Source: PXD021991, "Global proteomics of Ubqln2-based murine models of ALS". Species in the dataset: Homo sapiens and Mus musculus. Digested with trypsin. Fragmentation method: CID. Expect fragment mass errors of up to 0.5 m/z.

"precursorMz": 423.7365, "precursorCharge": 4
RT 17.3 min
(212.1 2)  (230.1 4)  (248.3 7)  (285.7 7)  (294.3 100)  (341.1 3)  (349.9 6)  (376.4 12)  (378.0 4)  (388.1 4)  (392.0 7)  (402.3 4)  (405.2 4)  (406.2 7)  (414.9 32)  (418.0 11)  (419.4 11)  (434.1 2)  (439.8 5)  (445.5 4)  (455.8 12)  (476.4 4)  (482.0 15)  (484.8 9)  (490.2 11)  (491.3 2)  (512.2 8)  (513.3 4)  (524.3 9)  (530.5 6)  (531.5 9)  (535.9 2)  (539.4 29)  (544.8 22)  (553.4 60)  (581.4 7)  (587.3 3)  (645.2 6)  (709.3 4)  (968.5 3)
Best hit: (tmt)-STLNHADHPNK(tmt)
How sure: 99%
Next best: none in contention
Theoretical neutral mass: 1690.9157 Da
Precursor error: +0.7 ppm
Intensity explained: 58%
Bond coverage: 7 of 10
Protein match: EH domain-binding protein 1 (Ehbp1, Q69ZW3)
Residues: 797-807
Order not fixed by the main ion series: S1-L3, A6-D7
Peak identities:
(212.1 2)[none]  (230.1 4)[none]  (248.3 7)[none]  (285.7 7)[none]  (294.3 100)[y3 2+]  (341.1 3)[none]  (349.9 6)[none]  (376.4 12)[y1]  (378.0 4)[none]  (388.1 4)[none]  (392.0 7)[none]  (402.3 4)[none]  (405.2 4)[none]  (406.2 7)[none]  (414.9 32)[none]  (418.0 11)[b2 or b6-H2O 2+]  (419.4 11)[p-H2O 4+]  (434.1 2)[none]  (439.8 5)[none]  (445.5 4)[none]  (455.8 12)[y6 2+]  (476.4 4)[none]  (482.0 15)[none]  (484.8 9)[b7 2+]  (490.2 11)[y2]  (491.3 2)[y2 isotope]  (512.2 8)[none]  (513.3 4)[none]  (524.3 9)[y7 2+]  (530.5 6)[none]  (531.5 9)[b3]  (535.9 2)[none]  (539.4 29)[none]  (544.8 22)[none]  (553.4 60)[b8 2+]  (581.4 7)[y8 2+]  (587.3 3)[y3]  (645.2 6)[b4]  (709.3 4)[none]  (968.5 3)[b7]